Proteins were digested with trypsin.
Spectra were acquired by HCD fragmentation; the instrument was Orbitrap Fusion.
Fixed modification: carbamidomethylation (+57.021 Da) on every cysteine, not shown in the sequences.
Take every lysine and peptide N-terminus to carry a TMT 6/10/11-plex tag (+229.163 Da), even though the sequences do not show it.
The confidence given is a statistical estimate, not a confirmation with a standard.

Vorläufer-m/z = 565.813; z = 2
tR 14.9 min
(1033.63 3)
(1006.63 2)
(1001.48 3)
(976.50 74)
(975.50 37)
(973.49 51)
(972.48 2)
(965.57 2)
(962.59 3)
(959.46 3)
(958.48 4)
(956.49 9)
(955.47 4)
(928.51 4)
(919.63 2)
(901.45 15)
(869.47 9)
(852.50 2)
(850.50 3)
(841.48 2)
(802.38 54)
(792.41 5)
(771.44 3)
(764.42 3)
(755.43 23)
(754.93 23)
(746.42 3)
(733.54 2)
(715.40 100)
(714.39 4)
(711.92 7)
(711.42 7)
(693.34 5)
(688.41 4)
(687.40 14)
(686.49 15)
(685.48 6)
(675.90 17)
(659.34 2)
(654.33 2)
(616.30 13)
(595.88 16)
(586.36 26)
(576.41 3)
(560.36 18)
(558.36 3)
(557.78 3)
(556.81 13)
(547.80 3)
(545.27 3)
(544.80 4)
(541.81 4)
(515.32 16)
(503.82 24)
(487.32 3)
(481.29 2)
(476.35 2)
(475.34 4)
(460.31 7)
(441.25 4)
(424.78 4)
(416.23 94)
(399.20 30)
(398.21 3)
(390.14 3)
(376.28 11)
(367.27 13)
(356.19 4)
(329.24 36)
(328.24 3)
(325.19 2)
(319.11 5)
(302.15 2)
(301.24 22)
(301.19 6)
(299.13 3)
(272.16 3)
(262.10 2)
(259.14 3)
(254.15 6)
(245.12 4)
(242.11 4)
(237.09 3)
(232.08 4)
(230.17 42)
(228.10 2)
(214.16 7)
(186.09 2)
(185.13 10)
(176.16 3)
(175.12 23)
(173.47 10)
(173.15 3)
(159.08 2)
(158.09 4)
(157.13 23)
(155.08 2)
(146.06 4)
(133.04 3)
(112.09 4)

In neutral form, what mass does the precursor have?
1129.611 Da, the result of (m/z minus 1.00728) times 2.

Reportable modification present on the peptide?
No, none to report.

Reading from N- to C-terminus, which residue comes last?
R (arginine).

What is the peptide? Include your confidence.
VWAEPGSR
Estimated probability: 99%

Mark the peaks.
y1 (175.12), y4 (416.23), y5 (545.27), y6 (616.30), y7 (802.38), b1 (329.24), b2 (515.32), b3 (586.36), b4 (715.40), b6 (869.47), y1-17 (158.09), y2-17 (245.12), y3-17 (302.15), y4-18 (398.21), y4-17 (399.20), a1 (301.24), a2 (487.32), a3 (558.36), a6 (841.48), prec-18^2 (556.81), internal PG (155.08), internal PGS (242.11), Imm-R-17 (112.09), cleaved tag (230.17)

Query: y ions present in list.
y1, y4, y5, y6 and y7.

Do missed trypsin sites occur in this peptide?
The peptide contains none.

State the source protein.
Hydroxyproline-rich glycoprotein (CHLRE_02g089400v5, A0A2K3E173), residues 104 to 111; it is shared, with other genes numbering 1.